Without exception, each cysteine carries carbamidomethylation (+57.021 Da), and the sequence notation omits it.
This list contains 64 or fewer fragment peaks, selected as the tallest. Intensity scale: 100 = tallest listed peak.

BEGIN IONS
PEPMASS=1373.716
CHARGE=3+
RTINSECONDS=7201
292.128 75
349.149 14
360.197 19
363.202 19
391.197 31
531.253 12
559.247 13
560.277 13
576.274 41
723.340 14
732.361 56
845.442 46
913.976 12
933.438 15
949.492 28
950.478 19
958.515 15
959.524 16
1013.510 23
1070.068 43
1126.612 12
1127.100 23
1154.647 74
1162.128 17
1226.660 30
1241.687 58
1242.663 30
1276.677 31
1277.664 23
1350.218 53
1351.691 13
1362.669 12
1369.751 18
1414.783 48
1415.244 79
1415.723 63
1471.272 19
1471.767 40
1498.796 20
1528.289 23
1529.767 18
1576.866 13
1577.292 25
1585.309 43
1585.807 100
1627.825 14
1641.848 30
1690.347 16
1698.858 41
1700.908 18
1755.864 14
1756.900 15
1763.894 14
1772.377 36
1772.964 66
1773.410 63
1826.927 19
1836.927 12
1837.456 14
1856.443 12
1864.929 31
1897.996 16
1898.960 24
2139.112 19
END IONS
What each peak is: [(360.197, "y4"), (732.361, "y8"), (845.442, "y9"), (958.515, "y10"), (1154.647, "y12"), (1241.687, "y13"), (1369.751, "y14"), (1498.796, "y15"), (1627.825, "y16"), (1826.927, "y18"), (913.976, "y18²⁺"), (1897.996, "y19"), (949.492, "y19²⁺"), (1013.510, "y20²⁺"), (2139.112, "y21"), (1070.068, "y21²⁺"), (1126.612, "y22²⁺"), (1162.128, "y23²⁺"), (1276.677, "y25²⁺"), (1350.218, "y26²⁺"), (1471.272, "y28²⁺"), (1528.289, "y29²⁺"), (1585.309, "y30²⁺"), (1641.848, "y31²⁺"), (1698.858, "y32²⁺"), (1864.929, "y35²⁺"), (292.128, "b3"), (391.197, "b4"), (576.274, "b6"), (723.340, "b7"), (950.478, "b9"), (1690.347, "y32-NH3²⁺"), (1856.443, "y35-NH3²⁺"), (559.247, "b6-NH3"), (933.438, "b9-NH3"), (1763.894, "b33-NH3²⁺"), (363.202, "a4"), (959.524, "y10 13C"), (1471.767, "y28²⁺ 13C"), (1585.807, "y30²⁺ 13C")]
Best match: GYAVGQFNLNNLEFTQAILQAAQEEKSPVILGVSEGAGR (confidence 99%)
Matched intensity: 64% | Bond coverage: 25 of 38 | Protein: Fructose-bisphosphate aldolase (BATR1942_16520, A0ABN3ZGP5) | Species: Bacillus atrophaeus | Observed mass: 4118.126 Da | Residues whose order the peaks leave open: G1-A3, G5-Q6, L12-E13, T15-Q16, A22-Q23, P28-V29, G32-E35, G36-R39

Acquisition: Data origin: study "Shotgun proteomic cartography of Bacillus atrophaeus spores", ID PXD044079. Material from Bacillus atrophaeus ATCC 9372 was analysed. Experimental condition: strain: ATCC 9372; material: spores; extract: SDS-PAGE single band, trypsin digest. Protease used: trypsin. Acquisition was done on Q Exactive HF.